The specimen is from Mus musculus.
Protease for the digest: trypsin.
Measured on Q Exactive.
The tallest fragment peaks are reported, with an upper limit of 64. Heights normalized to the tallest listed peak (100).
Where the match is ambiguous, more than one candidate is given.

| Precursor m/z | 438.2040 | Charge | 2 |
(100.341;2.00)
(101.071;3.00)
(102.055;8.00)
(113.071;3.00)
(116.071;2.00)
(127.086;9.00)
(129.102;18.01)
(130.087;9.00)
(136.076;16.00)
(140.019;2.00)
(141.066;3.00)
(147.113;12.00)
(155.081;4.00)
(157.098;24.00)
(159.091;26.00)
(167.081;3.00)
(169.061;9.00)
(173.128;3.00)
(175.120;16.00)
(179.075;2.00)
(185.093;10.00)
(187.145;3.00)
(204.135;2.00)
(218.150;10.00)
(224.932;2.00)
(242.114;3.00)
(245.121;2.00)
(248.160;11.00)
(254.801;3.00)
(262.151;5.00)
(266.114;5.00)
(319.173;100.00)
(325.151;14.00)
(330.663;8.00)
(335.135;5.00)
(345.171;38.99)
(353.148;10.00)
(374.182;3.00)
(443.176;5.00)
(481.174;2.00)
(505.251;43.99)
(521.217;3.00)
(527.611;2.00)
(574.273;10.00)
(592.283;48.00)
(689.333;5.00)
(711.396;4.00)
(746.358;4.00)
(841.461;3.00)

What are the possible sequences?
EGPSWGSR (confident)

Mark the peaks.
y1 175.120; y2 262.151; y3 319.173; y4 505.251; y5 592.283; y6 689.333; y6++ 345.171; y7 746.358; y2-NH3 245.121; y5-H2O 574.273; b2-H2O 169.061; b3-H2O 266.114; b4-H2O 353.148; a1 102.055; int GP-CO 127.086; int GP 155.081; int PS-CO 157.098; int PS-H2O 167.081; int PS 185.093; int GPS 242.114; W immonium 159.091

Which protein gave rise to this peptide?
Voltage-gated potassium channel regulatory subunit KCNF1 (Kcnf1, Q7TSH7), residues 459 to 466.

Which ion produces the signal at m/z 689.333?
The peak at m/z 689.333 is assigned to y6, which represents the last 6 residues (PSWGSR), charge 1+.

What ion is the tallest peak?
It is y3 at m/z 319.173: the last 3 residues (GSR), charge 1+.